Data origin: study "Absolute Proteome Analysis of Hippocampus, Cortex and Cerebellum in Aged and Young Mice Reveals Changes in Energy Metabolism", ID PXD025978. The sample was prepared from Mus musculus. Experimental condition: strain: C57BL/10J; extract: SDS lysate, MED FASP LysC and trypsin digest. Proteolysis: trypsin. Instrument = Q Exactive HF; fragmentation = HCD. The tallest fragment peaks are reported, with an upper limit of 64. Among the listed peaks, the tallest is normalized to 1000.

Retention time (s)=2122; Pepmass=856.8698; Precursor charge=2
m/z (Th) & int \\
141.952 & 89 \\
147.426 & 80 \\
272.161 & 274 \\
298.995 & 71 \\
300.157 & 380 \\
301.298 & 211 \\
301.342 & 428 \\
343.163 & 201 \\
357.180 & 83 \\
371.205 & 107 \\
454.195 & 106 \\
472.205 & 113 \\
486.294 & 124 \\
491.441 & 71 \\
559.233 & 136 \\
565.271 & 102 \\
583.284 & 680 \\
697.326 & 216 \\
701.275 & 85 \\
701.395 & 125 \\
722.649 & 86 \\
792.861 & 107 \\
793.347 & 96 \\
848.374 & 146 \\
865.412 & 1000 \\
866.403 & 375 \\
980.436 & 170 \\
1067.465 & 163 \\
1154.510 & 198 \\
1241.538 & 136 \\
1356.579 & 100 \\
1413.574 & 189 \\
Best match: (ac)-SGLGDSSSDPANPDSHK
Assignment confidence: 0.99
Chemical formula: C68H105N21O31 | Monoisotopic mass: 1711.7285 Da | Mass error: -2.0 ppm | Explained intensity: 70% | Bond coverage: 10 of 16 | Organism: Mus musculus | Measured neutral mass: 1711.725 Da | Stretches of unproven order: S1-L3, P10-A11, P13-D14, S15-K17
Peak labels: 371.205 is y3, 583.284 is y5, 697.326 is y6, 865.412 is y8, 980.436 is y9, 1067.465 is y10, 1154.510 is y11, 1241.538 is y12, 1356.579 is y13, 1413.574 is y14, 300.157 is b3, 357.180 is b4, 472.205 is b5, 559.233 is b6, 565.271 is y5-H2O, 454.195 is b5-H2O, 272.161 is a3, 848.374 is precursor-NH3++, 343.163 is int GLGD